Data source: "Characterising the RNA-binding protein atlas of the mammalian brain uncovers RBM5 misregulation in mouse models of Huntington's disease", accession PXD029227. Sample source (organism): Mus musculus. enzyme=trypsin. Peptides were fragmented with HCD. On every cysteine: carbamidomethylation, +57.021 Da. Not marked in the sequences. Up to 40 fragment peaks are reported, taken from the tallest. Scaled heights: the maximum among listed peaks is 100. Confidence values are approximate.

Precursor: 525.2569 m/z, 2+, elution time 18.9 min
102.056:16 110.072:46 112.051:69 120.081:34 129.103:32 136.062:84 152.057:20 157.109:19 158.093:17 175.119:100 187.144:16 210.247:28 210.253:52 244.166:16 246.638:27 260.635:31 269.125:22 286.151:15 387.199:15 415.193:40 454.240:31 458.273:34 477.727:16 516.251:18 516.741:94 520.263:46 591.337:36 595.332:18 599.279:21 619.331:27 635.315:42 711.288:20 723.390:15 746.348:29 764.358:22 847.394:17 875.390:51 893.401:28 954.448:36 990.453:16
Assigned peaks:
  175.119 y1
  635.315 y5
  764.358 y6
  893.401 y7
  286.151 b2
  415.193 b3
  599.279 b5
  746.348 b6
  875.390 b7
  157.109 y1-18
  158.093 y1-17
  269.125 b2-17
  387.199 a3
  847.394 a7
  516.251 precursor-18^2
  516.741 precursor-17^2
  102.056 imm E
  120.081 imm F
ID: REEPSFER (99%)
Monoisotopic mass: 1048.4938 Da; Error: +5.2 ppm; Intensity explained: 46%; Bond coverage: 6 of 7; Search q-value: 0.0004; Observed mass: 1048.499 Da; Residues whose order the peaks leave open: P4-S5